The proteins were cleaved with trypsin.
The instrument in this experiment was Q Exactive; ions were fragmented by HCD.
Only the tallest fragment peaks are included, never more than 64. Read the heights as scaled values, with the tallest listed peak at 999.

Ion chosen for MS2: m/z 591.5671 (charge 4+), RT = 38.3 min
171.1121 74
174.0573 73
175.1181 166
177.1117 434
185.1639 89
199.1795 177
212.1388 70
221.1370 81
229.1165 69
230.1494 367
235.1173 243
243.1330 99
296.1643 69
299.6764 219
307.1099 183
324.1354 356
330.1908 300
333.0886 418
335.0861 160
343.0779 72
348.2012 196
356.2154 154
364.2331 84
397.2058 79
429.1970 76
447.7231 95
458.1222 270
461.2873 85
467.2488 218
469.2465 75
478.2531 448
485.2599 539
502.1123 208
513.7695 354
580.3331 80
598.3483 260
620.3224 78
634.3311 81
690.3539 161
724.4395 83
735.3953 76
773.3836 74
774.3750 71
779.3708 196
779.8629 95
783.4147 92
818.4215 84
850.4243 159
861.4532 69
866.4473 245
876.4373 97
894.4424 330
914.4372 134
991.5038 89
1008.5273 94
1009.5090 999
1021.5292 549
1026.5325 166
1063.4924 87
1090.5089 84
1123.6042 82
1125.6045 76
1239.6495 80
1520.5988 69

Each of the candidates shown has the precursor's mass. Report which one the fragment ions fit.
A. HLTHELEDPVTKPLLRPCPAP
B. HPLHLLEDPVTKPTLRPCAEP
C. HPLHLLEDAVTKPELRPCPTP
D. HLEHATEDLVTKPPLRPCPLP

C
The matched b and y ions number 0 for A, 9 for B, 14 for C and 0 for D.

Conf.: 99%
Assignments:
| m/z | ion |
|---|---|
| 783.41 | y7 |
| 1009.51 | y9 |
| 1008.53 | y18++ |
| 235.12 | b2 |
| 348.20 | b3 |
| 485.26 | b4 |
| 243.13 | b4++ |
| 598.35 | b5 |
| 299.68 | b5++ |
| 356.22 | b6++ |
| 478.25 | b8++ |
| 1026.53 | b9 |
| 513.77 | b9++ |
| 1125.60 | b10 |
| 894.44 | y8-H2O |
| 447.72 | y8-H2O++ |
| 991.50 | y9-H2O |
| 330.19 | b3-H2O |
| 467.25 | b4-H2O |
| 580.33 | b5-H2O |
| 469.25 | b8-H2O++ |
| 171.11 | int AV |
| 212.14 | int TK-H2O |
| 230.15 | int TK |
| 364.23 | int LHL |
| 429.20 | int LEDA |
| 461.29 | int PLHL |